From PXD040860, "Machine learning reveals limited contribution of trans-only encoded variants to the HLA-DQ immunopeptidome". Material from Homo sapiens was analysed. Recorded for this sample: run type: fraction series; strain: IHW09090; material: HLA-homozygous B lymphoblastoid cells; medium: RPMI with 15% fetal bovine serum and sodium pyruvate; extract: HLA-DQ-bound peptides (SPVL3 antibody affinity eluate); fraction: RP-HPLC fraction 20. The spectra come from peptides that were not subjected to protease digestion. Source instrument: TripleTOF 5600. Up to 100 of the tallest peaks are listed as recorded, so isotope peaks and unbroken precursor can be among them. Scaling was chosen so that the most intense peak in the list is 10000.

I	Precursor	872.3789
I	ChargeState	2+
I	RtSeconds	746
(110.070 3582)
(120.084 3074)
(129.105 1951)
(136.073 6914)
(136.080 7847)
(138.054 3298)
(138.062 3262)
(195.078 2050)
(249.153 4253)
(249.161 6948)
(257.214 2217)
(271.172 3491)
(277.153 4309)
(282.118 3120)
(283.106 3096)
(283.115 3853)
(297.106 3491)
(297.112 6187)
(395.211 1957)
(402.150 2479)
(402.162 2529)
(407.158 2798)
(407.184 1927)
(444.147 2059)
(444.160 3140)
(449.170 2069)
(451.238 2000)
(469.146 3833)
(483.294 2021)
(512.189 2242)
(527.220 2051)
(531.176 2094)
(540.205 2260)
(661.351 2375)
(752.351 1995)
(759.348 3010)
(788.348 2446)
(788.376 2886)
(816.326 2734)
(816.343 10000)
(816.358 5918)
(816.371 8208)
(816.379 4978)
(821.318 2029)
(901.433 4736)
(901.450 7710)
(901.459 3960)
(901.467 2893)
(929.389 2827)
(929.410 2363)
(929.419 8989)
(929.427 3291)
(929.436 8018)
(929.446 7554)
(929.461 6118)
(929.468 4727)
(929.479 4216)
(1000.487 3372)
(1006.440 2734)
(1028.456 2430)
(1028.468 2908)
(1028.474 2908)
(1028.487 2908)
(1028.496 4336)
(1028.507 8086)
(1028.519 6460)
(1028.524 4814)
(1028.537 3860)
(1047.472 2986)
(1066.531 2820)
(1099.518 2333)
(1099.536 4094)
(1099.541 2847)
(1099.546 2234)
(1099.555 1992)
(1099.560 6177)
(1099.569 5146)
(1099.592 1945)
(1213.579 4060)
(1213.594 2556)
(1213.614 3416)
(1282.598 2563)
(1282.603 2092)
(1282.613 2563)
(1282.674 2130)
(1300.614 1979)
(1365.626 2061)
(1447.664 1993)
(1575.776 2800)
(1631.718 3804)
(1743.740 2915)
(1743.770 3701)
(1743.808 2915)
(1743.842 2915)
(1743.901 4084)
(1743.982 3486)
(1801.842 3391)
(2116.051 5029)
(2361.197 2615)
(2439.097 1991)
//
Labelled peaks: 110.070 immonium H; 136.073 immonium Y; 249.161 a2; 277.153 b2; 297.106 y2; 444.147 y3; 531.176 y4; 816.358 b7; 929.436 b8; 1028.507 b9; 1099.541 b10; 1213.579 b11; 1282.603 b12-H2O; 1300.614 b12; 1447.664 b13
Rank 1: LYEESHGIVANSM[Oxidation]YD (confidence 99%)
Modified residues: oxidation on M13
Elemental formula: C75H110N18O28S
Calculated mass: 1742.7458 Da
Precursor error: -1.4 ppm
Explained intensity: 18%
Bonds covered: 8 of 14
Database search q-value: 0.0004
Protein's organism: Homo sapiens
Order not shown by the fragments: L1-Y2, E3-G7, Y14-D15